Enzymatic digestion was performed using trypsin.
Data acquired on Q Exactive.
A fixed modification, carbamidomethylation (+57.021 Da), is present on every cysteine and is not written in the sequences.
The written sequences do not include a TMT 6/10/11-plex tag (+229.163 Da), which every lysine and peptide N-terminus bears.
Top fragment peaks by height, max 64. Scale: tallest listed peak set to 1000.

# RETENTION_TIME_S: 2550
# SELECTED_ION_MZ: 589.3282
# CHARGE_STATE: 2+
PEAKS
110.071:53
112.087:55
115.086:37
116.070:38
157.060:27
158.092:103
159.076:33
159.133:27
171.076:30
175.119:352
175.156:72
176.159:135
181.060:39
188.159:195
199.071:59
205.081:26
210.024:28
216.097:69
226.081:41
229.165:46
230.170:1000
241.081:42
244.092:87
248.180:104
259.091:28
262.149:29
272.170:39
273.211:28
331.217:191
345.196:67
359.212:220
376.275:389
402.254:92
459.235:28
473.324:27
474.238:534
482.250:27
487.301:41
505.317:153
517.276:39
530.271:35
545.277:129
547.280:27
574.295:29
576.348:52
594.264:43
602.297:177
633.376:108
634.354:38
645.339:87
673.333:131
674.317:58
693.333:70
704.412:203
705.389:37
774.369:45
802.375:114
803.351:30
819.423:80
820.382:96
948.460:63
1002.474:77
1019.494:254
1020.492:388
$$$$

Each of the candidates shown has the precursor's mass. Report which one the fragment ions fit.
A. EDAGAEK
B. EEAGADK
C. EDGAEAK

Selected: A, EDAGAEK.

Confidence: very high
Assignments: {"230.170": "whole tag", "474.238": "b(2)", "376.275": "y(1)", "359.212": "b(1)", "704.412": "y(5)", "331.217": "a(1)", "602.297": "b(4)", "505.317": "y(2)", "673.333": "b(5)", "545.277": "b(3)", "802.375": "b(6)", "633.376": "y(4)", "645.339": "a(5)", "244.092": "internal DAG", "487.301": "y(2)-H2O", "517.276": "a(3)"}